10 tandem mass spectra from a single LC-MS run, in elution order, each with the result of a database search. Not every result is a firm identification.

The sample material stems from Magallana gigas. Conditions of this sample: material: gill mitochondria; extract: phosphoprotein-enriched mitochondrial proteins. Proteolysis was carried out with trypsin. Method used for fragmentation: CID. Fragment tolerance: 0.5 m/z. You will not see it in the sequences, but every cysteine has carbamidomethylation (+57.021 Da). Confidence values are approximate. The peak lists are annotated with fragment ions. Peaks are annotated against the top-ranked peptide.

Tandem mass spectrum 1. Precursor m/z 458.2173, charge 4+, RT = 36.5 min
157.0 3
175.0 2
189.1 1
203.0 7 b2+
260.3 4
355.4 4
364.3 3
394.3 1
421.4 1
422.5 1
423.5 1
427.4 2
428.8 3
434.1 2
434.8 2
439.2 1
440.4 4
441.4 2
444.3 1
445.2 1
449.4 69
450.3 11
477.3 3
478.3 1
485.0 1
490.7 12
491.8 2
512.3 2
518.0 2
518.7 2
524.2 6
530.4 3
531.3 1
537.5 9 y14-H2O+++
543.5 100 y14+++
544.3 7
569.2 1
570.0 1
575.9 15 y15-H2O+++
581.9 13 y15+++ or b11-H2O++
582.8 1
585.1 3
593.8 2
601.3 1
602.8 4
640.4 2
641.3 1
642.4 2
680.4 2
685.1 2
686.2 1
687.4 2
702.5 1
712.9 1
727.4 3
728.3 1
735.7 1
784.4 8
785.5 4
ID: SDGTWSHPKPSCTEIK
Conf.: 0.95
Chemical formula: C78H120N22O27S
Organism: Magallana gigas

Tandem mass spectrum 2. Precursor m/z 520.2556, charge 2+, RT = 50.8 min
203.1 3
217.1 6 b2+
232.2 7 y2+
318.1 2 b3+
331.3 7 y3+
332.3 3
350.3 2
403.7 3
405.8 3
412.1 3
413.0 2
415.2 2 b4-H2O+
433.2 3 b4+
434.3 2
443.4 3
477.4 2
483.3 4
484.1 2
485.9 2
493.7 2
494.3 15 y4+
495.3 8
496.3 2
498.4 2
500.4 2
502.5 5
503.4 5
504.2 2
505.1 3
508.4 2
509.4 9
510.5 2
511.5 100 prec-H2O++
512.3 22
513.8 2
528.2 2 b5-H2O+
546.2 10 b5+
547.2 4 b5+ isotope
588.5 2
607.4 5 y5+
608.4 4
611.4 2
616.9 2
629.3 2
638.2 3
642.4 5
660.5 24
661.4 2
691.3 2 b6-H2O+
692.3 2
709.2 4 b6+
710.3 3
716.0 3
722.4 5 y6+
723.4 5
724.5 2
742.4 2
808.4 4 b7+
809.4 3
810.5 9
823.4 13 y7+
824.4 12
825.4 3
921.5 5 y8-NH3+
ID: TDTDLYVGR
Conf.: 0.99
Chemical formula: C44H70N12O17

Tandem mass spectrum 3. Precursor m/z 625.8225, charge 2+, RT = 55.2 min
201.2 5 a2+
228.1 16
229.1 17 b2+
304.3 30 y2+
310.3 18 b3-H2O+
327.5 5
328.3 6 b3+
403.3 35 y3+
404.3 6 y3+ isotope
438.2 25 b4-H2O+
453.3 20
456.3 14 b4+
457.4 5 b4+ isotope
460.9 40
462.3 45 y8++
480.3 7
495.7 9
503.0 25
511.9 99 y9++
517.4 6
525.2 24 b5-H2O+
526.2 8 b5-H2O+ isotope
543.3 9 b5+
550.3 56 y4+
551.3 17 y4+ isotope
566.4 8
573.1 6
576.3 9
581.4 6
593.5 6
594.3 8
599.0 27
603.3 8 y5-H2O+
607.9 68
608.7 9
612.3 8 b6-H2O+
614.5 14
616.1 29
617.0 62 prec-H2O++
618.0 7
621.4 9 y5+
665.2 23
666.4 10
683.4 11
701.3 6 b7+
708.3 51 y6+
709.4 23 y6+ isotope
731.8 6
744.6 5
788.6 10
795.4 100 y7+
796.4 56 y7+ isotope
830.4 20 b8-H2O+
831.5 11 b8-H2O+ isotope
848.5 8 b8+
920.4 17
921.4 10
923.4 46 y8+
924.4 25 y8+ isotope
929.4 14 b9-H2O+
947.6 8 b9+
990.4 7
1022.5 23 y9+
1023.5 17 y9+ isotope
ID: EVVQSSAFVER
Conf.: 0.99
Chemical formula: C54H87N15O19

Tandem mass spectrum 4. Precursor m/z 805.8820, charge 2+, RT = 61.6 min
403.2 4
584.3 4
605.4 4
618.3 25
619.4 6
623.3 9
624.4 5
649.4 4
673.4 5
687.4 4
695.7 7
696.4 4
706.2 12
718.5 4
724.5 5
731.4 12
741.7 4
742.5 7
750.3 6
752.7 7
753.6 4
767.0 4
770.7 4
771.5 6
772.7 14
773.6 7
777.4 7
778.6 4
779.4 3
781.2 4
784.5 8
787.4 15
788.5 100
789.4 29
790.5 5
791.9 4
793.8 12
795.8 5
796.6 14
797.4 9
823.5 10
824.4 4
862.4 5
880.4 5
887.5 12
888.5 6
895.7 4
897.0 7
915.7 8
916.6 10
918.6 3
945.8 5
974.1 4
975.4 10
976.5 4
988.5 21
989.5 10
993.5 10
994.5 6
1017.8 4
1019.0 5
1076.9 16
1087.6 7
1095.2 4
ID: no reliable match

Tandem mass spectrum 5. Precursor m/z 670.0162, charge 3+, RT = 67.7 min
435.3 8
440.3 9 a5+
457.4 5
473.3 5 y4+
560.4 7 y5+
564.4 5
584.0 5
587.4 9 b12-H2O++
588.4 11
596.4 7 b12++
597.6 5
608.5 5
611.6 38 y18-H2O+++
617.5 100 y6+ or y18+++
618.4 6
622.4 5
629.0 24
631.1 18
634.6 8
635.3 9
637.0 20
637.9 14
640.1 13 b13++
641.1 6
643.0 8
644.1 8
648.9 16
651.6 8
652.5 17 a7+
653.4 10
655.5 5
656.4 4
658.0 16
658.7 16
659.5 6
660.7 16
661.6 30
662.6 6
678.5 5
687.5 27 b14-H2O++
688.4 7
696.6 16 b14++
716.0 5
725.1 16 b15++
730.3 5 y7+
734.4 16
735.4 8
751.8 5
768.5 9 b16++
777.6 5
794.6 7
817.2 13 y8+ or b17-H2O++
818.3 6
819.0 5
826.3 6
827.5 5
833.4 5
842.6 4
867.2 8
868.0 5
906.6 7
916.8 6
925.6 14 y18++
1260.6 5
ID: SAPVILVASHSESIGSDPNK
Conf.: 0.90
Chemical formula: C86H142N24O31
Organism: Magallana gigas

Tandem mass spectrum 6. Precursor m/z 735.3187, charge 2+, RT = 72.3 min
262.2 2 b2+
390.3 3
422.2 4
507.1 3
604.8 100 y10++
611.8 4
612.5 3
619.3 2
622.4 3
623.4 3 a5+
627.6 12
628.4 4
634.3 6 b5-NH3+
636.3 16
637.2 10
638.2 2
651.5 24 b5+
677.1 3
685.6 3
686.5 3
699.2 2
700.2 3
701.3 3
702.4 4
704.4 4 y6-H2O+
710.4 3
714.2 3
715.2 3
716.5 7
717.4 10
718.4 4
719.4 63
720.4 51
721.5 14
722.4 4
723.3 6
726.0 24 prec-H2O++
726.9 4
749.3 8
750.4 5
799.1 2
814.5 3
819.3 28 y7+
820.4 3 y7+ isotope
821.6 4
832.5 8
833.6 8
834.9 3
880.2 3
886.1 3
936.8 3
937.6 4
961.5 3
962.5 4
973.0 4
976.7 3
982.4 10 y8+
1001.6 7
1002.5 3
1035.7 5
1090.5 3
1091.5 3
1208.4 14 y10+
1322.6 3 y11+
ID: FNPEYPDEMTAR
Conf.: 0.90
Chemical formula: C64H92N16O22S

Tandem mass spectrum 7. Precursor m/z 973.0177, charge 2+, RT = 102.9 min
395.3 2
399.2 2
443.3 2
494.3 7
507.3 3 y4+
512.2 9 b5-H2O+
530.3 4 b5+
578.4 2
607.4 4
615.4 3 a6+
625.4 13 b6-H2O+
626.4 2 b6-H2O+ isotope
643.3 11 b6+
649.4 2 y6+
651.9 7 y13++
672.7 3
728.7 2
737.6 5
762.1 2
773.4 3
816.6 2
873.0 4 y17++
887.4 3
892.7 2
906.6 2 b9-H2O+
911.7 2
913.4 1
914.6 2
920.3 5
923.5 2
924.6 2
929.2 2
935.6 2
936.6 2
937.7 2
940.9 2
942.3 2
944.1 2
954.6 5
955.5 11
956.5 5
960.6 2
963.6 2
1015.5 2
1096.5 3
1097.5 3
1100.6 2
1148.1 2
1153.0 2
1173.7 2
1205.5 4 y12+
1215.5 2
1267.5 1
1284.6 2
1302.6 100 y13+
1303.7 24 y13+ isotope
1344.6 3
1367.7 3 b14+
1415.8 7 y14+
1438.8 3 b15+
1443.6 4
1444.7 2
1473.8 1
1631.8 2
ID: TVISELPPSSTALAASICK
Conf.: 0.99
Chemical formula: C84H145N21O29S

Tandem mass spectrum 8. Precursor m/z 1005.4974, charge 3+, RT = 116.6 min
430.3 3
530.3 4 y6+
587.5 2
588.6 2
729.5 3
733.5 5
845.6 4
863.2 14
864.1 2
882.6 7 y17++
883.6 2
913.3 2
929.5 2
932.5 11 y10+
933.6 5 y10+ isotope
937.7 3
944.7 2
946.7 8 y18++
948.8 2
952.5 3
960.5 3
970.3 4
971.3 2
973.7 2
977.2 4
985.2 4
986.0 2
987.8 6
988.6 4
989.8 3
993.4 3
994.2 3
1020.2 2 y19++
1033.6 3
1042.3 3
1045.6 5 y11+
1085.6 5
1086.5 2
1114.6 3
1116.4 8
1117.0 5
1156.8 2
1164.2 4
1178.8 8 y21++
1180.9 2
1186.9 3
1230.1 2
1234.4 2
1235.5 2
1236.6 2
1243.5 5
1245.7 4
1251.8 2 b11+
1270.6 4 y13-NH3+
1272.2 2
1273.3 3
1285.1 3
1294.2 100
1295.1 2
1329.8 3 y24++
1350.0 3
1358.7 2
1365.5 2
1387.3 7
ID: SVVANSTWMFKPDYTNQISSDLPTGGAK
Conf.: 0.90
Chemical formula: C133H204N34O44S
Organism: Magallana gigas

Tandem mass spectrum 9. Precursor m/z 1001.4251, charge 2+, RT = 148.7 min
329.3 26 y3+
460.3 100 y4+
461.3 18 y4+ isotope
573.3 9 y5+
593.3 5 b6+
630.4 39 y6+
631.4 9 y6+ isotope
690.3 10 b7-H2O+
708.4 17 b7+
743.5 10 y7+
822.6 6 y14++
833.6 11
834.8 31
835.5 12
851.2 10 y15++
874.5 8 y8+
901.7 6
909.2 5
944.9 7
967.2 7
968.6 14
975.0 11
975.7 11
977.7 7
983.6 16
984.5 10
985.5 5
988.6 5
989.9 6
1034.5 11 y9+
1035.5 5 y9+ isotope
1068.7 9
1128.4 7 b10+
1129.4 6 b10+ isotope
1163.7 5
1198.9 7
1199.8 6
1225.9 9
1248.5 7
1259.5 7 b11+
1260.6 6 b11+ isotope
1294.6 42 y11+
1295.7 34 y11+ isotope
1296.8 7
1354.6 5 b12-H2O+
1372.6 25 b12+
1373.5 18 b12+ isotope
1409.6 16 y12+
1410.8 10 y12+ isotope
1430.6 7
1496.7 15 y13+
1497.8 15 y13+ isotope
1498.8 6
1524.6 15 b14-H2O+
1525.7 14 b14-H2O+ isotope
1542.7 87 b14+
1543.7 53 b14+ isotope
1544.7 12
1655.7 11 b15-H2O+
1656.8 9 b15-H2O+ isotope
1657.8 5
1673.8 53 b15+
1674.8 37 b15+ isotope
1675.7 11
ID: DADGFSDPYCMLGIMPGR
Conf.: 0.99
Chemical formula: C85H128N22O28S3

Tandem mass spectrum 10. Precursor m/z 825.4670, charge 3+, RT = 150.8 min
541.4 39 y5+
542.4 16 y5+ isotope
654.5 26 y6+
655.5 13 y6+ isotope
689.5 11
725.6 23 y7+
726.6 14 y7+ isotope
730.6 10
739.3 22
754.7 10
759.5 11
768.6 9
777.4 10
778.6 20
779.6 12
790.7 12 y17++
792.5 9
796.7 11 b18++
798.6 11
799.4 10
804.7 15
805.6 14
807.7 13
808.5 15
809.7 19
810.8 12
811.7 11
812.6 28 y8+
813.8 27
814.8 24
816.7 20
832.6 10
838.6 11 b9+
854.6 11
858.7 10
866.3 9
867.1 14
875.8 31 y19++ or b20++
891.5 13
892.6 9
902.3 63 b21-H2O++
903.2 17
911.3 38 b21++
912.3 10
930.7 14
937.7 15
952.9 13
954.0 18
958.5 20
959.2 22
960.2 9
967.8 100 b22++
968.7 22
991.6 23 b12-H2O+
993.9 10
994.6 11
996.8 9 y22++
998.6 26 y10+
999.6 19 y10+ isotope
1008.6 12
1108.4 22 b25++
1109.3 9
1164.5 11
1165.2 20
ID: IALANAGNLGGGSGPLIDASALPALLK
Conf.: 0.90
Chemical formula: C110H188N30O34
Organism: Magallana gigas